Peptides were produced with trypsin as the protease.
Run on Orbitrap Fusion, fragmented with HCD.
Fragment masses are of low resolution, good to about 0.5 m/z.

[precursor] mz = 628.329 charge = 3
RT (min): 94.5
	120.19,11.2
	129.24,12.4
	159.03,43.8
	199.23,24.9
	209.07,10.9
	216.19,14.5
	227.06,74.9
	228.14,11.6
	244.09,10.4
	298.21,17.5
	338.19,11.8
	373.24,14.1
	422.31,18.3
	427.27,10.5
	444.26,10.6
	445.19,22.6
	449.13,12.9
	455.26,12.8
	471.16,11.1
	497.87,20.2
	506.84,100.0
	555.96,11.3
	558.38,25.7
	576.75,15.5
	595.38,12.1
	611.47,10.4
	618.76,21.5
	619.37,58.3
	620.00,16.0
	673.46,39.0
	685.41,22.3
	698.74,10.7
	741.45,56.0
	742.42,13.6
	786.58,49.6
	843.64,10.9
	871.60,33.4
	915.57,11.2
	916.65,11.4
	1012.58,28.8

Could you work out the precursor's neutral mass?
1881.965 Da, which is the difference m/z − 1.00728 multiplied by 3.

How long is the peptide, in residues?
Peptide length = 17 residues.

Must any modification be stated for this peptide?
No, there is none to report.

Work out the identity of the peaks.
| m/z | ion |
|---|---|
| 227.06 | y(2) +HA |
| 298.21 | y(3) +A |
| 445.19 | y(4) +F |
| 558.38 | y(5) +I |
| 673.46 | y(6) +D |
| 786.58 | y(7) +I |
| 915.57 | y(8) +E |
| 1012.58 | y(9) +P |
| 506.84 | y(9)++ |
| 216.19 | b(2) +SK |
| 444.26 | b(4) +LD |
| 685.41 | b(7) +LAG |
| 871.60 | b(8) +W |
| 209.07 | y(2)-H2O |
| 497.87 | y(9)-H2O++ |
| 619.37 | y(11)-H2O++ |
| 199.23 | b(2)-NH3 |
| 611.47 | b(6)-NH3 |
| 120.19 | immonium F |
| 159.03 | immonium W |

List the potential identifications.
SKLDLAGWPEIDIFAHA [high, 99%]

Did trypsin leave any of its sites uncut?
It contains 1, located after K2.

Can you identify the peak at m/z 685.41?
At m/z 685.41 the ion is b(7), which denotes the first 7 residues (SKLDLAG), charge 1+.

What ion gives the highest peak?
m/z 506.84: y(9)++, the last 9 residues (PEIDIFAHA), charge 2+.

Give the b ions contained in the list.
b2, b4, b7 and b8.